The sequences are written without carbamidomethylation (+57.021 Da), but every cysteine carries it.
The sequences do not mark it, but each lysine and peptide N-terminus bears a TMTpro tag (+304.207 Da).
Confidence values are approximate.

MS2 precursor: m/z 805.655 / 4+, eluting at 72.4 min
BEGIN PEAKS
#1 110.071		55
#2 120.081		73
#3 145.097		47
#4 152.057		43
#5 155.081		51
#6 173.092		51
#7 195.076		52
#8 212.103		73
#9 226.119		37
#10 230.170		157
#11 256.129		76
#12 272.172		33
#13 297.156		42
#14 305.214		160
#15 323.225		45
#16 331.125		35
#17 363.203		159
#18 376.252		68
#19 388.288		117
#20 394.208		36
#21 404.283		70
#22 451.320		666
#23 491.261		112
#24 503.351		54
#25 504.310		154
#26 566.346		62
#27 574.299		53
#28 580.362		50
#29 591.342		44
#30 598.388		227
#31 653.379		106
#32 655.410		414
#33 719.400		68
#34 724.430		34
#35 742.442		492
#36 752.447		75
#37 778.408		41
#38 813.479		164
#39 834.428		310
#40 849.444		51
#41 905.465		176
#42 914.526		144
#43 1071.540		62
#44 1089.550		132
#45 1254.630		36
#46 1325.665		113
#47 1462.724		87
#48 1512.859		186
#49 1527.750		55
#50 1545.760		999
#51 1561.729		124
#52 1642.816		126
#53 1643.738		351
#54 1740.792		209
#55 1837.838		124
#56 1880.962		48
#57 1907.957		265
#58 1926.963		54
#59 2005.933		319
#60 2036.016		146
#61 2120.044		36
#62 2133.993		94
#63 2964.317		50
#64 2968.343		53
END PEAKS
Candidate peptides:
#1 AQSQDATTFAHT(+79.97)PPPAQTATASGFK	firm, 98%
Chemical formula: C126[13C]14H218N33[15N]4O47P
Theoretical neutral mass: 3218.5895 Da
From protein: Histone-lysine N-methyltransferase SETD1B (Setd1b, Q8CFT2)
Organism: Mus musculus
Measured neutral mass: 3218.591 Da
Order not fixed by the main ion series: T7-F9, P15-A16, T18-A19
Peak identities:
  110.07 immonium H
  120.08 immonium F
  145.10 internal AT-CO
  155.08 internal AT-H2O
  173.09 internal AT
  297.16 internal PAQ
  305.21 tag ion
  331.13 internal SQD
  363.20 internal PPPA
  376.25 b1
  394.21 internal PPAQ
  451.32 y1
  491.26 internal PPPAQ
  504.31 b2
  591.34 b3
  598.39 y2
  655.41 y3
  719.40 b4
  724.43 y4-H2O
  742.44 y4
  813.48 y5
  834.43 b5
  905.47 b6
  914.53 y6
  1089.55 b8-H2O
  1254.63 b9
  1325.67 b10
  1462.72 b11
  1545.76 b12-H3PO4
  1642.82 b13-H3PO4
  1643.74 b12
  1740.79 b13
  1837.84 b14
  1907.96 b16-H3PO4
  2005.93 b16
  2036.02 b17-H3PO4
  2133.99 b17

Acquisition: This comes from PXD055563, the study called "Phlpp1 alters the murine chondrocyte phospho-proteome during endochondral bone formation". Source species: Mus musculus. The sample: material: chondrocytes; extract: phosphopeptide enriched (Fe-NTA); fraction: 10. The sample was digested using trypsin. Acquisition was done on Orbitrap Fusion Lumos.